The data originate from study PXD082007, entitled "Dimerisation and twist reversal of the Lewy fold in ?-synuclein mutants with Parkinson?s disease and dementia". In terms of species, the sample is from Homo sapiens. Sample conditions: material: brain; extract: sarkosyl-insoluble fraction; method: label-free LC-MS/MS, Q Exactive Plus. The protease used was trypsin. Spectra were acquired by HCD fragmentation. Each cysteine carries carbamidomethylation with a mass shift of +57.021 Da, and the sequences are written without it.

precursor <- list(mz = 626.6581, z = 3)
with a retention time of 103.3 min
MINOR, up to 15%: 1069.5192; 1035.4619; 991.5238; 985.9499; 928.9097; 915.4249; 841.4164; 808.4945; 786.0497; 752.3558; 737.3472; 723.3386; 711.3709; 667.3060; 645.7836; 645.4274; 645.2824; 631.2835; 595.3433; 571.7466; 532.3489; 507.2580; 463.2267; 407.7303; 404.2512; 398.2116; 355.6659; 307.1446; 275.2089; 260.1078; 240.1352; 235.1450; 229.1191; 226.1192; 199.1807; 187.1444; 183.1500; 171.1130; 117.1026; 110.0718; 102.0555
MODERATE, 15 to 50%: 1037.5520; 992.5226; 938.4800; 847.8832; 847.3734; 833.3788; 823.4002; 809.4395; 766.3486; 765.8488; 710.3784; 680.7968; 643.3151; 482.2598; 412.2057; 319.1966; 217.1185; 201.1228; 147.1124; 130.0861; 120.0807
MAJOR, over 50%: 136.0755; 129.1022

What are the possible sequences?
LDSRGNPTVEVDLYTAK (high)

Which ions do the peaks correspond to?
y1 147.1124, y3 319.1966, y4 482.2598, y5 595.3433, y7 809.4395, y8 938.4800, y9 1037.5520, b2 229.1191, b6 643.3151, b8 841.4164, b10 1069.5192, y1-H2O 129.1022, y1-NH3 130.0861, b7-NH3 723.3386, b8-H2O 823.4002, b8-H2O^2 412.2057, a2 201.1228, Imm-E 102.0555, Imm-Y 136.0755

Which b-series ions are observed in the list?
b2, b6, b8 and b10.

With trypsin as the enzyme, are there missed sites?
Cleavage was missed after R4, for a total of 1.

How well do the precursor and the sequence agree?
Calculated m/z: 626.6583; error: -0.3 ppm.

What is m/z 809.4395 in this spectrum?
For m/z 809.4395, the assignment is y7: the last 7 residues (VDLYTAK), charge 1+.